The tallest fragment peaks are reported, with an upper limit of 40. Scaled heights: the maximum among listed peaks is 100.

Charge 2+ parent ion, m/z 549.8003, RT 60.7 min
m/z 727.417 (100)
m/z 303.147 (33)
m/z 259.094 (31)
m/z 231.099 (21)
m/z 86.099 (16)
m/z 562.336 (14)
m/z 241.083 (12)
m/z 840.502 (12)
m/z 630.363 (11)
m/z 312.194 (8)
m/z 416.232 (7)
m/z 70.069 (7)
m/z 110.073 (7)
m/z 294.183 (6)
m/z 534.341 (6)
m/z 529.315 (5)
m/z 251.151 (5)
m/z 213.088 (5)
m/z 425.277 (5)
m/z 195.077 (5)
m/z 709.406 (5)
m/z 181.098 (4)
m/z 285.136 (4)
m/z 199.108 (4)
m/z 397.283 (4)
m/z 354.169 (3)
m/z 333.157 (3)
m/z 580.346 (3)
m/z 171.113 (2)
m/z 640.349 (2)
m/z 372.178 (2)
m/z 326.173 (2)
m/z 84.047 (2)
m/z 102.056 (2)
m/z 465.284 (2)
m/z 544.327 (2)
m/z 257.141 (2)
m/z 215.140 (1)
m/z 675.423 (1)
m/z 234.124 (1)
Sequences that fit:
1. EELPTLLHF (high, 99%)
Modifications: none
Formula: C52H79N11O15
Theoretical neutral mass: 1097.5757 Da
Explained intensity: 84%
Backbone bonds with an ion: 6 of 8
Taxon: Homo sapiens
Fragment ions:
m/z 727.417 (100) <y6>
m/z 303.147 (33) <y2>
m/z 259.094 (31) <b2>
m/z 231.099 (21) <a2>
m/z 86.099 (16) <?>
m/z 562.336 (14) <PTLLH internal>
m/z 241.083 (12) <b2-H2O>
m/z 840.502 (12) <y7>
m/z 630.363 (11) <y5>
m/z 312.194 (8) <LPT internal>
m/z 416.232 (7) <y3>
m/z 70.069 (7) <?>
m/z 110.073 (7) <imm. H>
m/z 294.183 (6) <LPT-H2O internal>
m/z 534.341 (6) <?>
m/z 529.315 (5) <y4>
m/z 251.151 (5) <LH internal>
m/z 213.088 (5) <?>
m/z 425.277 (5) <LPTL internal>
m/z 195.077 (5) <?>
m/z 709.406 (5) <y6-H2O>
m/z 181.098 (4) <PT-H2O internal>
m/z 285.136 (4) <y2-H2O>
m/z 199.108 (4) <PT internal>
m/z 397.283 (4) <?>
m/z 354.169 (3) <b3-H2O>
m/z 333.157 (3) <?>
m/z 580.346 (3) <?>
m/z 171.113 (2) <PT-CO internal>
m/z 640.349 (2) <?>
m/z 372.178 (2) <b3>
m/z 326.173 (2) <?>
m/z 84.047 (2) <?>
m/z 102.056 (2) <a1>
m/z 465.284 (2) <TLLH internal>
m/z 544.327 (2) <?>
m/z 257.141 (2) <?>
m/z 215.140 (1) <TL internal>
m/z 675.423 (1) <?>
m/z 234.124 (1) <?>

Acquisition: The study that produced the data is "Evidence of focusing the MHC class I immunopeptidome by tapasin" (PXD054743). The analysed material came from Homo sapiens. Recorded for this sample: strain: LCL 721.220; material: B-lymphoblast cell line; genotype: HLA-B*44:02 with tapasin; extract: MHC class I immunoaffinity purified peptides, acid eluted; fraction: 7. There was no protease digestion in this experiment. The mass spectrometer was TripleTOF 5600.